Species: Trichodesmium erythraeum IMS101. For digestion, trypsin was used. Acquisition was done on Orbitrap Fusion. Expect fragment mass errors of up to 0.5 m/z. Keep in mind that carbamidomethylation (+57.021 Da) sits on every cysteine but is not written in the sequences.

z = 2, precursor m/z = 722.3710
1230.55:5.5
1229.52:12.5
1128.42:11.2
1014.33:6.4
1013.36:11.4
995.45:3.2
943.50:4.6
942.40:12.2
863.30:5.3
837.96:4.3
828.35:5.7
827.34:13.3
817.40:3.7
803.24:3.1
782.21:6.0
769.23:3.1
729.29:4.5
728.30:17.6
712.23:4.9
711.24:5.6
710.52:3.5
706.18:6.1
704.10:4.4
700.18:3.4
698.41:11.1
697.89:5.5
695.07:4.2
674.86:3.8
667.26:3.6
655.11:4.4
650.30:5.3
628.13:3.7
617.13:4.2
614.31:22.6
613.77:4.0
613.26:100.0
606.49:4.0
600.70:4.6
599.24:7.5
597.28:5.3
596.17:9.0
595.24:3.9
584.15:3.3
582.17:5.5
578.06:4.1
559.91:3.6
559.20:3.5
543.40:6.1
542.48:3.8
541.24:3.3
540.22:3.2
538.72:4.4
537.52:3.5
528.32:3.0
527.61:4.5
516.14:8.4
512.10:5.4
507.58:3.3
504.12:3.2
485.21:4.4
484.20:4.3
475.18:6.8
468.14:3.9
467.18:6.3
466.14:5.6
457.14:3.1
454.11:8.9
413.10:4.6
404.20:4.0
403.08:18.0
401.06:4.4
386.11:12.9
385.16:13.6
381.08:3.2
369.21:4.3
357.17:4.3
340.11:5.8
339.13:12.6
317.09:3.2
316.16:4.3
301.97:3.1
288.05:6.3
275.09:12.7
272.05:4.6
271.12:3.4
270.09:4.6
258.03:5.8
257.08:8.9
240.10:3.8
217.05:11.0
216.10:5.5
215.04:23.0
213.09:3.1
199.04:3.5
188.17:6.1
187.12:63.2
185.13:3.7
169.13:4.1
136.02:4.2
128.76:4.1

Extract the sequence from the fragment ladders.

Converting the precursor at m/z 722.3710 (2+) to neutral mass gives 1442.727 Da.

y ions, from the C-terminus, starting at water plus a proton (19.018):
y2 275.09: +256.07 = a mass that would fit K/Q + K/Q
y4 516.14: +241.05 = a gap consistent with K/Q + L/I
y5 613.26: +97.12 = P
y6 728.30: +115.04 = D
y7 827.34: +99.04 = V
y8 942.40: +115.06 = D
y9 1013.36: +70.96 = A
y10 1128.42: +115.06 = D
y11 1229.52: +101.10 = T
Beyond the last y ion, up to the whole peptide (MH+): 214.21 = a gap consistent with D + V, or L/I + T

b ions: N-terminus first, starting mass one proton (1.007):
b2 215.04: +214.03 = a gap consistent with D + V, or L/I + T
b3 316.16: +101.12 = T
b 617.13: +300.97 = a gap consistent with D + W

Sequence with mass gaps: [gap 214.03]TDADVDP[gap 241.05][gap 256.07].

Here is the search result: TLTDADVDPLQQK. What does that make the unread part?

TL weighs 214.132, for the gap of 214.03.
LQ weighs 241.143, for the gap of 241.05.
QK weighs 256.154, for the gap of 256.07.
The whole peptide comes to 1442.725 Da, against 1442.727 measured.

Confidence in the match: 0.99
Matched peaks: a2 (187.12), b2 (215.04), y2-H2O (257.08), y2 (275.09), a3 (288.05), b3 (316.16), y3-H2O (385.16), y3 or a4 (403.08), b4-H2O (413.10), b5-H2O (484.20), y4 (516.14), y5-H2O (595.24), y5-NH3 (596.17), b6-H2O (599.24), y5 (613.26), b6 (617.13), y6-NH3 (711.24), y6 (728.30), y6 isotope (729.29), a8 (803.24), y7 (827.34), y7 isotope (828.35), y8 (942.40), y8 isotope (943.50), y9-H2O (995.45), y9 (1013.36), y9 isotope (1014.33), y10 (1128.42), y11 (1229.52), y11 isotope (1230.55)